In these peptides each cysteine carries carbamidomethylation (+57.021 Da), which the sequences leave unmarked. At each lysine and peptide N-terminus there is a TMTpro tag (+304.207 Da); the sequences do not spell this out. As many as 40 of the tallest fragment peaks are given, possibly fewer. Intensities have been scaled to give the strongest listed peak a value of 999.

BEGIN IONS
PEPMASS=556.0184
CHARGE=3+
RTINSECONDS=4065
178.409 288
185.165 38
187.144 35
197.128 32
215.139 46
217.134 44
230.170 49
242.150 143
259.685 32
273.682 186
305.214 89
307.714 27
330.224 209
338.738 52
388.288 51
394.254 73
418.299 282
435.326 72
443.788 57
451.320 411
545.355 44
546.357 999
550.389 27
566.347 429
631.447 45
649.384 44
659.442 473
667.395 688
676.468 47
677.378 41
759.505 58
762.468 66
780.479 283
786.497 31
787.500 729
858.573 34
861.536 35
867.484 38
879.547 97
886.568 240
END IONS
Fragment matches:
ion	m/z
b2	546.357
b4	787.500
y3	667.395
b3	659.442
y2	566.347
y1	451.320
y4	780.479
b1	418.299
b5	886.568
internal QL	242.150
y5	879.547
whole tag	305.214
y4-H2O	762.468
a4	759.505
internal LT	215.139
a3	631.447
y3-H2O	649.384
internal LT-CO	187.144
y5-H2O	861.536
a5	858.573
internal LT-H2O	197.128
Top candidate: LQLQVLTDK (confident)
PTMs: only the fixed ones
Chemical formula: C63[13C]14H134N14[15N]4O21
Calculated monoisotopic mass: 1665.0322 Da
Error: +0.7 ppm
Matched intensity: 79%
Bond coverage: 8 of 8
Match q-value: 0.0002
Observed mass: 1665.033 Da

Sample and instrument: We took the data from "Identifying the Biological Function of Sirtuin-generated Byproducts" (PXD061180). Source organism: Homo sapiens. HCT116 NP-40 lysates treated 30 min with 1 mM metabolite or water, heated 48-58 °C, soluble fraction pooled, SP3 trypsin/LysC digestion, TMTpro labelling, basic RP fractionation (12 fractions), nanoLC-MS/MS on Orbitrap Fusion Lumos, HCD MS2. Recorded for this sample: strain: HCT116; material: cell lysate; extract: soluble fraction after 48-58 °C heat gradient; multiplexed treatments: water control, O-acetyl-ADP-ribose, ADP-ribose, nicotinamide, NAD, AMP (1 mM each). Proteins were subjected to digestion with trypsin. Measured on Orbitrap Fusion Lumos (HCD).